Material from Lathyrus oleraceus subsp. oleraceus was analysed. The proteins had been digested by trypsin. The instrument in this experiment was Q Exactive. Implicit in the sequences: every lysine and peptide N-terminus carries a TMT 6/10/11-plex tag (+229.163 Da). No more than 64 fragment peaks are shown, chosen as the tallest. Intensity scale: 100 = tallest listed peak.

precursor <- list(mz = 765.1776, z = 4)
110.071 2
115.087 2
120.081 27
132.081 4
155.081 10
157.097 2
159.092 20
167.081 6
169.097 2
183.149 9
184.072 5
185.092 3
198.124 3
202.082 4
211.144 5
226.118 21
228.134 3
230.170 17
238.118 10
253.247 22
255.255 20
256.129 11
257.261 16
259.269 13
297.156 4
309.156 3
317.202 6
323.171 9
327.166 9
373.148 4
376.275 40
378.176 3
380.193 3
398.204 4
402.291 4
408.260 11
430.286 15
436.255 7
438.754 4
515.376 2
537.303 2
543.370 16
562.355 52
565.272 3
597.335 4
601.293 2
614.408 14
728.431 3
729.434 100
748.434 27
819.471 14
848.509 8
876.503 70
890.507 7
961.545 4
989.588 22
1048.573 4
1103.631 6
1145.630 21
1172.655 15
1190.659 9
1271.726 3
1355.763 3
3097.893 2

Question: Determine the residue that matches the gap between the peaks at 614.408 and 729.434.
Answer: A gap of 115.026 fits aspartate (D), residue mass 115.027.

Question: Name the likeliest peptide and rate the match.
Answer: SIIADFINSVSTPGAPLPSAAAWWK - 0.99

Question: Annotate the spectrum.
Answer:
  120.081 Imm-F
  155.081 internal PG
  157.097 internal PS-CO
  159.092 Imm-W
  167.081 internal PS-H2O
  169.097 internal AP
  183.149 internal PL-CO
  184.072 internal NS-H2O
  185.092 internal PS
  202.082 internal NS
  211.144 internal PL
  226.118 internal PGA
  228.134 internal IN
  230.170 intact tag
  238.118 internal TPG-H2O
  256.129 internal TPG
  317.202 b1
  323.171 internal PGAP
  327.166 internal TPGA
  376.275 y1
  398.204 internal PSAAA
  402.291 a2
  430.286 b2
  436.255 internal PGAPL
  515.376 a3
  537.303 internal PLPSAA
  543.370 b3
  562.355 y2
  614.408 b4
  729.434 b5
  748.434 y3
  819.471 y4
  848.509 a6
  876.503 b6
  890.507 y5
  961.545 y6
  989.588 b7
  1048.573 y7
  1103.631 b8
  1145.630 y8
  1172.655 b9-H2O
  1190.659 b9
  1271.726 b10-H2O
  1355.763 y10